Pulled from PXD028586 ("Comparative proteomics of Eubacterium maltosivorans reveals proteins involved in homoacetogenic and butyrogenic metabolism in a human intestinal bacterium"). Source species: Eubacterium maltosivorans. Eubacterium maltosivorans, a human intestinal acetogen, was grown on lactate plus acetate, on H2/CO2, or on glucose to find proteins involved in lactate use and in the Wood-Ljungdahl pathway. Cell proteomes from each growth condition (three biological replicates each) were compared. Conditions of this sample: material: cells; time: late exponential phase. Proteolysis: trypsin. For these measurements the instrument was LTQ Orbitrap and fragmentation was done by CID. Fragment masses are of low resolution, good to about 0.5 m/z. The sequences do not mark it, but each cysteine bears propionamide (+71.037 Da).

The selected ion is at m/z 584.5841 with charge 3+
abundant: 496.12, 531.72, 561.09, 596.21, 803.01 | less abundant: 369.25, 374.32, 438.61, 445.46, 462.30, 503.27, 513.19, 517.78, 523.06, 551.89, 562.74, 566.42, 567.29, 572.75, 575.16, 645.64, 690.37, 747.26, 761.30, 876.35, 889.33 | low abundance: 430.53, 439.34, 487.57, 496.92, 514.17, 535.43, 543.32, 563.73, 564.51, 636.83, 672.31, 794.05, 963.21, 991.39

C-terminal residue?
Glutamate (E)

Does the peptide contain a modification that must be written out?
Yes. To be listed: oxidation on M1.

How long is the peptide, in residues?
It contains 15 residues.

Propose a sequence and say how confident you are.
M[Oxidation]ERENAEDAEVKDAE, probability 99%

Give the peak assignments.
803.01 [y14(2+) or b14(2+)], 531.72 [b9(2+)], 496.12 [b8(2+)], 596.21 [b10(2+) or y11(2+)], 561.09 [y5], 876.35 [y8 or b7], 438.61 [y8(2+) or b7(2+)], 690.37 [y6], 645.64 [b11(2+)], 374.32 [b6(2+)], 462.30 [y4], 747.26 [b6], 503.27 [y9(2+)], 761.30 [y7], 636.83 [b11-18(2+)], 672.31 [y6-18], 991.39 [b8], 543.32 [y5-18]

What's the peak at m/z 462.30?
For m/z 462.30, the assignment is y4: the last 4 residues (KDAE), charge 1+.